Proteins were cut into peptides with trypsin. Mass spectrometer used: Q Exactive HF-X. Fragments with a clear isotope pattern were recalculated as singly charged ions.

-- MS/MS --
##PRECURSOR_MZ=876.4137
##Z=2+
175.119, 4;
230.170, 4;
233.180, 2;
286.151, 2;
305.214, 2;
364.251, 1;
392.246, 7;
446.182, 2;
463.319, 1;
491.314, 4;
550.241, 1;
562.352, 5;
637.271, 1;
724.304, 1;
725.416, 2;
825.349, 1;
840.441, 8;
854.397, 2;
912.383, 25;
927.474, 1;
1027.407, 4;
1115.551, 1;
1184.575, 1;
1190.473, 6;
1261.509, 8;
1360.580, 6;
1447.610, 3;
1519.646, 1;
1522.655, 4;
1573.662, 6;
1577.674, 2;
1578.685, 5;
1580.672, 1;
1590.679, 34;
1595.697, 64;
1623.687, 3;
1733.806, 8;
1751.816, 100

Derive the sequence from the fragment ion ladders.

Precursor record: m/z 876.4137 | charge 2+ | neutral mass 1750.813 Da.

The y-ion series, read from the C-terminus, with a start of 19.018 (water plus a proton):
y1 175.119: +156.101 = R
y(n) 550.241: +375.122 = a gap (residues unknown)
y(n) 637.271: +87.030 = S
y(n) 724.304: +87.033 = S
y(n) 825.349: +101.045 = T
y(n) 912.383: +87.034 = S
y(n) 1027.407: +115.024 = D
y(n) 1190.473: +163.066 = Y
y(n) 1261.509: +71.036 = A
y(n) 1360.580: +99.071 = V
Intact peptide (MH+) less the final y ion: 391.24 = S with the terminal +304.21

Stepping through the b ions from the N-terminus, beginning from a proton (1.007):
b1 392.246: +391.239 = S with the terminal +304.21
b2 491.314: +99.068 = V
b3 562.352: +71.038 = A
b4 725.416: +163.064 = Y
b5 840.441: +115.025 = D
b6 927.474: +87.033 = S
b8 1115.551: +188.077 = a mass that would fit G + M, or S + T

These steps get as far as [+304.2071]-SVAYDSTSS<375.122>R, leaving the gaps open.

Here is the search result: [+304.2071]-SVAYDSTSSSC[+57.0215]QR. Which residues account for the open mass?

- SC[+57.0215]Q: calculated 375.121, observed 375.122
Total: 1750.812 Da calculated, 1750.813 Da from the precursor.

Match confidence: near certain
Matched peaks: 1751.82 is precursor | 912.38 is y8 | 840.44 is b5 | 1261.51 is y11 | 392.25 is b1 | 1190.47 is y10 | 1360.58 is y12 | 562.35 is b3 | 491.31 is b2 | 175.12 is y1 | 1027.41 is y9 | 725.42 is b4 | 305.21 is intact tag | 446.18 is y3-NH3 | 286.15 is y2-NH3 | 637.27 is y5 | 825.35 is y7 | 463.32 is a2 | 724.30 is y6 | 364.25 is a1 | 550.24 is y4 | 927.47 is b6 | 1184.58 is b9-H2O | 1115.55 is b8